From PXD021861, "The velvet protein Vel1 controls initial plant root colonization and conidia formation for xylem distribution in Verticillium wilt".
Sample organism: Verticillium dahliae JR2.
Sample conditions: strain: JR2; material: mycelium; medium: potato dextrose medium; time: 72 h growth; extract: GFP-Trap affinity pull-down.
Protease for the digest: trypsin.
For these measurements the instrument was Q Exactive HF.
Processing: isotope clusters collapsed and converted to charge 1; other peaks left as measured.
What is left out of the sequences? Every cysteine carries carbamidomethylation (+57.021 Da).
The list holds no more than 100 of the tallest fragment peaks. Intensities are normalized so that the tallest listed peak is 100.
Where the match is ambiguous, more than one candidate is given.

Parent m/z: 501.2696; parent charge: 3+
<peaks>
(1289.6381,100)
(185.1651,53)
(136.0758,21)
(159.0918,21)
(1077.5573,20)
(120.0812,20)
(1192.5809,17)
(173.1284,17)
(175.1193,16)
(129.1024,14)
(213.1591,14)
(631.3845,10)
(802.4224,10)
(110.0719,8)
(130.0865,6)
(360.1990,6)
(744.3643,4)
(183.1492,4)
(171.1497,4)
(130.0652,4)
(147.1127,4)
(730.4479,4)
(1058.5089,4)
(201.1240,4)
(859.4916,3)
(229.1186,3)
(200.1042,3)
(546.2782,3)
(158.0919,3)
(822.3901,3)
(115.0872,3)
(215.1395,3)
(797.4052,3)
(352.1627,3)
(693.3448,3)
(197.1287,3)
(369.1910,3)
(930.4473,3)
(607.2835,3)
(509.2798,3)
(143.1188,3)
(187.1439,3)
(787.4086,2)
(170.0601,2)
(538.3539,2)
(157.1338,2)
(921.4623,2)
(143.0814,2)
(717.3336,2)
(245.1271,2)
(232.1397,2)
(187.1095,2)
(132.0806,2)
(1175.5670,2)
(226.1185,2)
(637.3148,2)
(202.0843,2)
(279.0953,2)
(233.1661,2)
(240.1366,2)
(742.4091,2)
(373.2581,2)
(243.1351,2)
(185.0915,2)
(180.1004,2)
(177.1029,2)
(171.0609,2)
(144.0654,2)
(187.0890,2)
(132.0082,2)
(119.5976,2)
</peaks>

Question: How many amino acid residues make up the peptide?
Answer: 12 residues in total.

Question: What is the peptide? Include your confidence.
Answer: IVPDRVEFWQGR
Est. probability: 99%

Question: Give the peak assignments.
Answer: 175.1193 y(1); 232.1397 y(2); 360.1990 y(3); 546.2782 y(4); 693.3448 y(5); 822.3901 y(6); 921.4623 y(7); 1077.5573 y(8); 1192.5809 y(9); 1289.6381 y(10); 213.1591 b(2); 158.0919 y(1)-17; 1175.5670 y(9)-17; 185.1651 a(2); 197.1287 internal VP; 201.1240 internal VE-28; 229.1186 internal VE; 369.1910 internal PDR; 744.3643 internal PDRVEF; 120.0812 imm(F); 159.0918 imm(W)

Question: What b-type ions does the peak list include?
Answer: b2.

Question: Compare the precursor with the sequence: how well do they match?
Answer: The calculated value is m/z 501.2685, and the resulting error is +2.1 ppm.